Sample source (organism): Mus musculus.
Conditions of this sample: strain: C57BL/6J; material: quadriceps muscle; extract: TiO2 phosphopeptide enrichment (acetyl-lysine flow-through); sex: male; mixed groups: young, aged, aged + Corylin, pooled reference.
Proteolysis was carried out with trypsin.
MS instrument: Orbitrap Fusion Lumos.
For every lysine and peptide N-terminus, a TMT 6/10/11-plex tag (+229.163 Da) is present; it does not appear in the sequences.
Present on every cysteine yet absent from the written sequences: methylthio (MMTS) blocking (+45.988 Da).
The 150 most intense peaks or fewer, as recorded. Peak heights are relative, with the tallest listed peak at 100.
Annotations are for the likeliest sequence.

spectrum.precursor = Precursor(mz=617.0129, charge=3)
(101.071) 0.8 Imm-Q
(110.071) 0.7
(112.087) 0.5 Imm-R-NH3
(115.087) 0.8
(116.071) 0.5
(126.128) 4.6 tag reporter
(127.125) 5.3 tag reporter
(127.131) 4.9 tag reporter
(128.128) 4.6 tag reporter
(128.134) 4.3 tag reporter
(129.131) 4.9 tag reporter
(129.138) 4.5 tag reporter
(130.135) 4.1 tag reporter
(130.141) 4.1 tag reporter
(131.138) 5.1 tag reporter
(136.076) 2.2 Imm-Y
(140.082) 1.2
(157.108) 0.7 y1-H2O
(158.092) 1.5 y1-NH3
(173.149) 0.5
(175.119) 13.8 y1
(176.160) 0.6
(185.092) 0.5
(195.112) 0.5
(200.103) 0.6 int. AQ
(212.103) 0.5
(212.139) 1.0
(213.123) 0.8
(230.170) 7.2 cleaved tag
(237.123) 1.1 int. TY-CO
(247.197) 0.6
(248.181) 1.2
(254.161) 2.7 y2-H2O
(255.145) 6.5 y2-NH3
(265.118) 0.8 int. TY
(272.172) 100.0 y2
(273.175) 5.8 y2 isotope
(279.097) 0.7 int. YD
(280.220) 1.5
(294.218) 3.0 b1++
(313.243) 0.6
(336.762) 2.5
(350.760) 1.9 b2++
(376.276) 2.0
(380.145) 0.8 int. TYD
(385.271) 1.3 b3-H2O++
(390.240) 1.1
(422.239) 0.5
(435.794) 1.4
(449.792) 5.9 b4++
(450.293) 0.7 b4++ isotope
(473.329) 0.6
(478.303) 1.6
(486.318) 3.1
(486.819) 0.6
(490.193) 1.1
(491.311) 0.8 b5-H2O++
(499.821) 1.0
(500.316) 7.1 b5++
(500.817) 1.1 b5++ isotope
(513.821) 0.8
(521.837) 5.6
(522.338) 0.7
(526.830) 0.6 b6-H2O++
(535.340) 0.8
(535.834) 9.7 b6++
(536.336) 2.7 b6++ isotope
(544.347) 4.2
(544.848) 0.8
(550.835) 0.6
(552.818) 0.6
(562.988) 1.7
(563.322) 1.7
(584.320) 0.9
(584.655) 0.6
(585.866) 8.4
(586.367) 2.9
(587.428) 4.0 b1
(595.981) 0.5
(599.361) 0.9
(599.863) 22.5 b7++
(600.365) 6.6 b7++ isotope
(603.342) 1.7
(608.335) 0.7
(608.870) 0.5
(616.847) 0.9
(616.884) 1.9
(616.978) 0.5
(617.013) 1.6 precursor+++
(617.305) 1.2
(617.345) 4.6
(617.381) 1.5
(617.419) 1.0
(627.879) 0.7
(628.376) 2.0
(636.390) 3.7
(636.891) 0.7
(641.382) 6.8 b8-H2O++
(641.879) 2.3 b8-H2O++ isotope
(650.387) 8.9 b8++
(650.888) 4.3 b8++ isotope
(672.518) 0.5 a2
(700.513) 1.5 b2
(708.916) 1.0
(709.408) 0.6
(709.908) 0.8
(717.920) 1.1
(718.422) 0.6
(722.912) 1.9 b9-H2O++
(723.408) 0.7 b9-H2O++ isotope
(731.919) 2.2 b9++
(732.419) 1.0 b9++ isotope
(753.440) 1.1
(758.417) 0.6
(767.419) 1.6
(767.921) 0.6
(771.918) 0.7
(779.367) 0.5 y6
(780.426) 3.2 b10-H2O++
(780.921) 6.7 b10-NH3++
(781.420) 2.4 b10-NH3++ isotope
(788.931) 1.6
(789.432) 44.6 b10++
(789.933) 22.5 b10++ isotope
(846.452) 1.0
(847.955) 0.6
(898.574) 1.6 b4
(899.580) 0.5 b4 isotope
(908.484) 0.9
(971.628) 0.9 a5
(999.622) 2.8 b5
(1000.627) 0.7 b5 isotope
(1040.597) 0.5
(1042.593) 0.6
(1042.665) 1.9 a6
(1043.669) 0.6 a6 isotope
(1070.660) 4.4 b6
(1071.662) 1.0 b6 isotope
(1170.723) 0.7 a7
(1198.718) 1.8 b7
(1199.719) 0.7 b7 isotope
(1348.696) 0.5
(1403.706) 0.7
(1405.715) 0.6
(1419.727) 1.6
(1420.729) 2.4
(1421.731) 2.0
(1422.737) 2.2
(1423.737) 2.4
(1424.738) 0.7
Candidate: KISQ(-nh3)TAQTYDPR 75%
Neutral mass: 1848.017 Da